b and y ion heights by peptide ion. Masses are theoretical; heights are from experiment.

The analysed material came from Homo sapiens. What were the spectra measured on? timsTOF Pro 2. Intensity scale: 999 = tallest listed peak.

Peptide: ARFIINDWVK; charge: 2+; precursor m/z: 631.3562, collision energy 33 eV
432.261 307 y3
488.298 922 b4
547.287 179 y4
601.382 487 b5
661.330 141 y5
715.425 615 b6
774.414 500 y6
830.452 999 b7
887.499 141 y7
1016.531 628 b8
1034.567 205 y8
1115.600 743 b9

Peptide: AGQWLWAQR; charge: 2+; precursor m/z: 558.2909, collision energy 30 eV
374.215 979 y3
556.288 326 b5
560.294 877 y4
673.378 785 y5
859.457 999 y6
987.516 265 y7

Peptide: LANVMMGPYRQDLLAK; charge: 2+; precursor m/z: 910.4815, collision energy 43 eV
299.171 733 b3
398.240 648 b4
444.318 999 y4
529.280 808 b5
559.345 298 y5
660.321 914 b6
687.404 223 y6
717.342 510 b7
977.458 425 b9
1103.621 106 y9
1133.559 340 b10
1160.642 414 y10
1291.683 361 y11
1376.645 138 b12
1422.723 436 y12
1602.813 149 b14

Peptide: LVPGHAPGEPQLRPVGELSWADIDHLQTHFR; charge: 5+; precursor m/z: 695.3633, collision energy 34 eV
175.119 433 y1
322.187 556 y2
365.206 113 b8++
367.234 124 b4
459.246 330 y3
469.751 999 y7++
504.293 536 b5
527.265 309 y8++
542.283 206 b11++
560.294 134 y4
575.330 103 b6
583.807 876 y9++
641.320 433 y10++
672.383 556 b7
676.839 834 y11++
676.875 247 b13++
688.353 278 y5
769.879 216 y12++
774.936 247 b15++
801.437 309 y6
803.447 443 b16++
813.395 227 y13++
858.447 340 b9
867.968 113 b17++
869.937 216 y14++
924.510 412 b18++
938.495 443 y7
968.026 227 b19++
1053.522 103 y8
1061.029 598 y18++
1166.607 113 y9
1196.642 113 b12
1259.651 124 y21++
1281.633 144 y10
1308.177 598 y22++
1352.671 258 y11

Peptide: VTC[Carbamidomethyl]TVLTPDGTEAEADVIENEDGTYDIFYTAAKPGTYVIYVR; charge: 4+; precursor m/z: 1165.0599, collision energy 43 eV
462.202 666 b4
561.270 744 b5
674.354 450 b6
775.402 196 b7
1067.588 255 y9
1070.559 509 y18++
1149.594 999 y20++
1195.683 431 y10
1271.629 960 y22++
1328.650 725 y23++
1345.630 235 b13
1393.171 862 y24++
1449.714 764 y25++
1474.673 490 b14
1660.737 470 b16

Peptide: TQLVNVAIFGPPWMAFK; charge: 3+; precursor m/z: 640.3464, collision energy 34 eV
230.114 175 b2
294.181 126 y2
343.198 126 b3
365.218 71 y3
390.199 835 y6++
438.725 999 y7++
442.266 284 b4
467.236 246 y8++
496.259 349 y4
556.309 404 b5
655.377 573 b6
682.338 197 y5
682.365 410 y12++
726.414 584 b7
779.391 415 y6
839.499 191 b8
876.444 480 y7
933.465 530 y8
986.567 120 b9
1080.534 459 y9
1193.618 273 y10
1264.655 55 y11

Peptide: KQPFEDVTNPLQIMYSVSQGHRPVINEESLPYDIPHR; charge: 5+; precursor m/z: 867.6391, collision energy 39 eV
373.179 285 b6++
409.231 131 y3
522.315 428 y4
578.785 939 b10++
637.342 297 y5
699.357 999 b12++
791.897 500 y13++
897.458 951 y7
946.467 868 b16++
1059.510 309 b9

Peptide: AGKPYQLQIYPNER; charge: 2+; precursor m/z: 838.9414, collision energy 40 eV
257.161 575 b3
304.162 717 y2
515.257 908 y4
517.277 111 b5
645.336 504 b6
678.321 464 y5
758.420 999 b7
791.405 121 y6
886.478 202 b8
919.463 404 y7
999.562 666 b9
1032.547 939 y8
1160.606 444 y9
1162.625 585 b10
1420.722 888 y11

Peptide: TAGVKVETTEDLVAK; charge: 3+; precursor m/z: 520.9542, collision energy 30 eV
317.218 588 y3
329.182 744 b4
343.198 685 b7++
674.372 764 y6
775.420 196 y7
786.436 215 b8
1005.510 999 y9

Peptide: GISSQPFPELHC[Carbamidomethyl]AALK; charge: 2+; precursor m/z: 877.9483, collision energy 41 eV
258.145 377 b3
260.197 104 y2
331.234 111 y3
345.177 444 b4
402.271 518 y4
473.235 621 b5
562.302 81 y5
570.288 999 b6
699.361 155 y6
717.357 74 b7
1038.540 644 y9
1185.609 74 y10
1282.661 829 y11
1495.700 481 b14
1497.752 163 y13

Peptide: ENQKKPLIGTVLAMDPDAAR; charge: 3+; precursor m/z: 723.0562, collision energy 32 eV
372.151 54 b3
480.234 59 y9++
500.246 59 b4
529.273 607 y5
529.769 59 y10++
555.319 285 b10++
604.854 999 b11++
628.341 199 b5
644.300 118 y6
661.396 258 b12++
696.914 59 b13++
775.340 354 y7
846.377 387 y8
951.562 236 b8
959.461 252 y9
961.506 269 b18++
1008.584 59 b9
1058.530 242 y10
1216.599 145 y12
1321.784 145 b12
1329.683 269 y13

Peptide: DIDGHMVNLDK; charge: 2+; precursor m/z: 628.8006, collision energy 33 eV
489.267 622 y4
538.226 999 b5
588.335 867 y5
719.376 207 y6
856.435 226 y7
882.377 584 b8
913.456 207 y8
995.461 189 b9

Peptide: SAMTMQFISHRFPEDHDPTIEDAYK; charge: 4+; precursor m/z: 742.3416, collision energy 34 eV
310.176 217 y2
381.213 999 y3
391.165 113 b4
468.737 434 y8++
496.240 669 y4
594.780 424 y10++
625.283 452 y5
652.294 829 y11++
738.367 405 y6
839.415 113 y7
889.903 264 b15++
936.467 631 y8
985.456 443 y16++
1015.946 434 b17++
1028.972 254 y17++
1051.494 104 y9
1085.514 273 y18++
1134.507 94 b10
1288.597 104 y21++
1290.608 236 b11
1303.580 94 y11
1437.677 104 b12

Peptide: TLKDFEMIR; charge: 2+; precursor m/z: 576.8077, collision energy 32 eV
419.243 308 y3
458.261 563 b4
548.286 244 y4
695.354 733 y5
734.372 117 b6
810.381 999 y6
865.412 106 b7
938.476 553 y7
1051.560 425 y8